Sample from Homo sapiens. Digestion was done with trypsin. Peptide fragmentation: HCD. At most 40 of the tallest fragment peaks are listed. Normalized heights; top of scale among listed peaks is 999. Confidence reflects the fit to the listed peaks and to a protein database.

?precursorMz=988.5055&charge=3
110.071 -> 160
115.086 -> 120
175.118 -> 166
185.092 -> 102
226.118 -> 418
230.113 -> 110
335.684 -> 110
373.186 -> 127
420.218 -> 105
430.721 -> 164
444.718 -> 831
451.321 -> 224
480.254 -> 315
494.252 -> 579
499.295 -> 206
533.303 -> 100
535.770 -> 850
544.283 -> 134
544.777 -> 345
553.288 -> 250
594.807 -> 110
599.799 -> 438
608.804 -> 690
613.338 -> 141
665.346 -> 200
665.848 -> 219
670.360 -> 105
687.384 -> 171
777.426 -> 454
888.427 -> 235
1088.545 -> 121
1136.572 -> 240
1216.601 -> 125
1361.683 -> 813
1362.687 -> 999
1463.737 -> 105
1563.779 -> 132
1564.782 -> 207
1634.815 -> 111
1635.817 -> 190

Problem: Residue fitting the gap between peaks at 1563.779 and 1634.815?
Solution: Subtraction gives 71.036, which matches the residue mass of alanine (A) (71.037).

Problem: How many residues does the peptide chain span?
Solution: A total of 24 residues.

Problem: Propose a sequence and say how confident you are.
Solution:
1. [+304.2071]-GHNGW[+31.9898]VTQIATTPQFPDMILSASR [90%]

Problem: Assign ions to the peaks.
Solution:
1362.69 y12 isotope
535.77 b7-18^2
444.72 b5^2
1361.68 y12
608.80 b8^2
494.25 b6^2
777.43 y7
599.80 b8-18^2
226.12 int(PQ)
544.78 b7^2
1136.57 y10
888.43 b5
665.85 b9^2 isotope
1564.78 y14 isotope
499.30 b2
665.35 b9^2
1635.82 y15 isotope
175.12 y1
110.07 imm H
613.34 b3
1563.78 y14
373.19 int(PQF)
1216.60 b8
1088.55 b7
1634.82 y15
230.11 int(TQ)
335.68 b4^2
670.36 b4
420.22 y4
533.30 y5

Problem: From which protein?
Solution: Small ribosomal subunit protein RACK1 (RACK1, P63244), residues 13 to 36.